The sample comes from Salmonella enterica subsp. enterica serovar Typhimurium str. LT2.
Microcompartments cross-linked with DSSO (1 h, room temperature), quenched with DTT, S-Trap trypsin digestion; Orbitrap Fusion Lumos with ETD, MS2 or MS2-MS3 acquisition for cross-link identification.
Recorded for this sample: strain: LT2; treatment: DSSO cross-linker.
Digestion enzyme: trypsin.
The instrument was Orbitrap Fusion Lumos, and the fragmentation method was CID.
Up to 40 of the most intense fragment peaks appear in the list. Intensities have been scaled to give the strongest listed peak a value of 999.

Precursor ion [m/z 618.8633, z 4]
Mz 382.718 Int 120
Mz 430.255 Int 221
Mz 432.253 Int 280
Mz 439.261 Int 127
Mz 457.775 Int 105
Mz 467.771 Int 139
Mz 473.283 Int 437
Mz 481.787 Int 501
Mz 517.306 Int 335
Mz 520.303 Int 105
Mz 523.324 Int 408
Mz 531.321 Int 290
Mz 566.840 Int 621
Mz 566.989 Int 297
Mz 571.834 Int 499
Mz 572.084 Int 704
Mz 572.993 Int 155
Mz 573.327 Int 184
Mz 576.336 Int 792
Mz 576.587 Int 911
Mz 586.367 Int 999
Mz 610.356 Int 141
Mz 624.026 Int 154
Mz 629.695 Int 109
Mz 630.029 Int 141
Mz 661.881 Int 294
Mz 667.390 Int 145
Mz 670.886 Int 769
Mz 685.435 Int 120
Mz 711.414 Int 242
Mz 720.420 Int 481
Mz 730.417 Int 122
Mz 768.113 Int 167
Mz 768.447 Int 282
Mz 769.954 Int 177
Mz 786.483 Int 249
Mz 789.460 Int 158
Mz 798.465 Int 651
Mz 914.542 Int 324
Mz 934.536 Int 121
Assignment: VAPAALPASVGVVVNNVQTVLNIAR - fairly confident, 90%
Theoretical neutral mass: 2471.4224 Da
Error: +0.7 ppm
Cleavages seen: 11 of 24
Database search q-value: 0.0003
Order not shown by the fragments: V1-A2, P3-L6, P7-V10, V14-V17, N22-R25
Fragment annotation:
ion	m/z
y4	473.28
y5	586.37
y6	685.44
y7	786.48
y8	914.54
y8++	457.78
y12++	670.89
y13++	720.42
y14++	769.95
y15++	798.47
y23++++	576.34
b6	523.32
b11	934.54
y12-H2O++	661.88
y13-H2O++	711.41
y15-H2O++	789.46
y23++++ M+1	576.59